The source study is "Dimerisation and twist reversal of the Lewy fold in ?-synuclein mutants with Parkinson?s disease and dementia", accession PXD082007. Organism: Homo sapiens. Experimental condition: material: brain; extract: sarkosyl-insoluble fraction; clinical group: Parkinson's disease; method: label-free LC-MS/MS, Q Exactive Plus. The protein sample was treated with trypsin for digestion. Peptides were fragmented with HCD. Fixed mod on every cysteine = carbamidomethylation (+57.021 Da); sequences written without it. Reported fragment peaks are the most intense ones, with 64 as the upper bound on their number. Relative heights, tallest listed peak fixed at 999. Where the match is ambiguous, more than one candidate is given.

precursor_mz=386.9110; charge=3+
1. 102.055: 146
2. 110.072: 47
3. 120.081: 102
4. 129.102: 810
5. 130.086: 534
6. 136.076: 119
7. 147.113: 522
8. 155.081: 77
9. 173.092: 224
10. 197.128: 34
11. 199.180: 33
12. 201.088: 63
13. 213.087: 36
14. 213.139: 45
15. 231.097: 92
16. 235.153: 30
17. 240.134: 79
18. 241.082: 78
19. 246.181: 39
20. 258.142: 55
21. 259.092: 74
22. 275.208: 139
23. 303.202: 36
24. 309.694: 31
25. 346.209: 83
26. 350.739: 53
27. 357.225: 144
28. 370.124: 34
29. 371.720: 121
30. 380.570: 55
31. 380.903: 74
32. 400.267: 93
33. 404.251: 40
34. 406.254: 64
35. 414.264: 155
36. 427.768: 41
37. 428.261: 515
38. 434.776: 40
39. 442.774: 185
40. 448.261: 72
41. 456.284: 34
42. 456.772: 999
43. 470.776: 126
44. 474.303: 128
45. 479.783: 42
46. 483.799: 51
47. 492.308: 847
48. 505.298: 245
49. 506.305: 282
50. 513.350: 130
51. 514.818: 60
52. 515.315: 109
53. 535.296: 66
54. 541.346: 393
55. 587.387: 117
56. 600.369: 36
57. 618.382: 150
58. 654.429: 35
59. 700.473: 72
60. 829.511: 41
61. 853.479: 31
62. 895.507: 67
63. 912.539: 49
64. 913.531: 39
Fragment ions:
ion	m/z
y(1)+ +K	147.113
y(2)+ +K	275.208
y(3)+ +E	404.251
y(4)+ +T	505.298
y(5)+ +L	618.382
y(5)++	309.694
b(3)+ +RTV	357.225
b(4)+ +A	428.261
b(5)+ +L	541.346
b(6)+ +L	654.429
y(1)-H2O+	129.102
y(1)-NH3+	130.086
y(5)-H2O+	600.369
y(8)-NH3++	442.774
a(4)+	400.267
a(5)+	513.350
imm. E	102.055
Match: RTVALLTEKK
Probability correct: 99%
Molecular formula: C51H95N15O15
Bonds covered: 7 of 9
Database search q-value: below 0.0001
Protein match: Mitochondrial inner membrane m-AAA protease component AFG3L2 (AFG3L2, Q9Y4W6)
Protein positions: 711-720
Species: Homo sapiens
Observed mass: 1157.711 Da
Looks chimeric with: AEEELIKAQK, charge 3, m/z 386.88; its peaks: b(2)+ 201.088, y(3)+ 346.209, y(4)+ 474.303, y(5)+ 587.387, y(6)+ 700.473, y(7)+ 829.511